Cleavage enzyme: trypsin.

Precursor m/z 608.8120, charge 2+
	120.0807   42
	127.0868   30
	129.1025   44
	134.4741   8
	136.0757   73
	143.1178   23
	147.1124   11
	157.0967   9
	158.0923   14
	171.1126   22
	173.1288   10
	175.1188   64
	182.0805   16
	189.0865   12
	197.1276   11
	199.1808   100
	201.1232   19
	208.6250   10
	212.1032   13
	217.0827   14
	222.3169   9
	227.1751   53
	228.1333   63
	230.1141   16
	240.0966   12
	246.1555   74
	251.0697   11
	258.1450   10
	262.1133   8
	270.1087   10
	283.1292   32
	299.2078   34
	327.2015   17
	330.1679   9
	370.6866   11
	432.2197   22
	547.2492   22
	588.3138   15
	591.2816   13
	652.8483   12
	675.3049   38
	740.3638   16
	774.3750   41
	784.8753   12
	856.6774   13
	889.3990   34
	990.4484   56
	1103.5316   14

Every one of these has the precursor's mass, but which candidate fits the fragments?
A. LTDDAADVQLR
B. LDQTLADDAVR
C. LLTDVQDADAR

LLTDVQDADAR, choice C.

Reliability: 0.99
Annotated peaks: y1 175.1188, y2 246.1555, y4 432.2197, y5 547.2492, y6 675.3049, y7 774.3750, y8 889.3990, y9 990.4484, y10 1103.5316, b2 227.1751, y1-NH3 158.0923, a2 199.1808, internal-TD-CO 189.0865, internal-TD 217.0827, internal-VQ 228.1333, internal-LTD 330.1679